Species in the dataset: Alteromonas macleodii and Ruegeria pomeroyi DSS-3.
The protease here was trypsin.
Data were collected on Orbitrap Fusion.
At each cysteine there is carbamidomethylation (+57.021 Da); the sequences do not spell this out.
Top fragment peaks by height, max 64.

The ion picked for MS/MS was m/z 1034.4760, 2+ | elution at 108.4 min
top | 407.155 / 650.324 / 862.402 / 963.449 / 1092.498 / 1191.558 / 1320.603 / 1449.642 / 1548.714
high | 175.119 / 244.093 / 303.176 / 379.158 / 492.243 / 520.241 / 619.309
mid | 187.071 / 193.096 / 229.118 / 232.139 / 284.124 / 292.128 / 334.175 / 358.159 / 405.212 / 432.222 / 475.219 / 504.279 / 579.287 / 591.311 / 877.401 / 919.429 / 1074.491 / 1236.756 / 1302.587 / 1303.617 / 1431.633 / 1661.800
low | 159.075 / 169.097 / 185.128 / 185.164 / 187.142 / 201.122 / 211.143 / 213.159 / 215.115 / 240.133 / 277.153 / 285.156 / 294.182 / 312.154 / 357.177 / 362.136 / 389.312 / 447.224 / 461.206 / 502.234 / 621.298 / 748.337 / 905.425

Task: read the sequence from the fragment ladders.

The neutral mass of the precursor (m/z 1034.4760, 2+) is 2066.937 Da.

The y series goes from the C-terminus, and its starting value is water plus a proton (19.018):
y1 175.119: +156.101 = R
y2 232.139: +57.020 = G
y3 303.176: +71.037 = A
y4 432.222: +129.046 = E
y5 579.287: +147.065 = F
y6 650.324: +71.037 = A
y8 862.402: +212.078 = a gap, perhaps D + P
y9 963.449: +101.047 = T
y10 1092.498: +129.049 = E
y11 1191.558: +99.060 = V
y12 1320.603: +129.045 = E
y13 1449.642: +129.039 = E
y14 1548.714: +99.072 = V
y15 1661.800: +113.086 = L/I
Last y -> MH+ (whole peptide): 406.14 = a gap of unknown composition

With a proton (1.007) as the starting point, the b ladder from the N-terminus reads:
b? 187.071: +186.064 = a gap, perhaps W, or A + D, or E + G
b? 244.093: +57.022 = G
b? 407.155: +163.062 = Y
b? 520.241: +113.086 = L/I
b? 619.309: +99.068 = V
b? 877.401: +258.092 = possibly E + E
b? 1303.617: +426.216 = a gap of unknown composition

Joining the ladders at b 1303.617 and y 862.402: 97.07 = P
Joining the ladders at b 1303.617 and y 650.324: 115.01 = D

Sequence with mass gaps: <gap 186.064>GYLVEEVETPDAFEAGR. Any L could be I.

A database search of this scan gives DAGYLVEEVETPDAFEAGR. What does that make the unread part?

186.064 Da is DA, whose residues add up to 186.064.
Peptide mass: 2066.943 Da (calculated).

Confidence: 0.99
Ions assigned: 159.08 is a2 | 175.12 is y1 | 185.16 is int. LV-CO | 187.07 is b2 | 201.12 is int. VE-CO | 213.16 is int. LV | 215.12 is y2-NH3 | 229.12 is int. VE | 232.14 is y2 | 244.09 is b3 | 277.15 is int. YL | 284.12 is int. PDA | 292.13 is int. AGY | 303.18 is y3 | 334.18 is int. GYL | 358.16 is int. VEE | 379.16 is a4 | 405.21 is int. AGYL | 407.16 is b4 | 432.22 is y4 | 492.24 is a5 | 502.23 is b5-H2O | 520.24 is b5 | 579.29 is y5 | 591.31 is a6 | 619.31 is b6 | 650.32 is y6 | 862.40 is y8 | 877.40 is b8 | 963.45 is y9 | 1074.49 is y10-H2O | 1092.50 is y10 | 1191.56 is y11 | 1302.59 is y12-H2O | 1303.62 is b12 | 1320.60 is y12 | 1431.63 is y13-H2O | 1449.64 is y13 | 1548.71 is y14 | 1661.80 is y15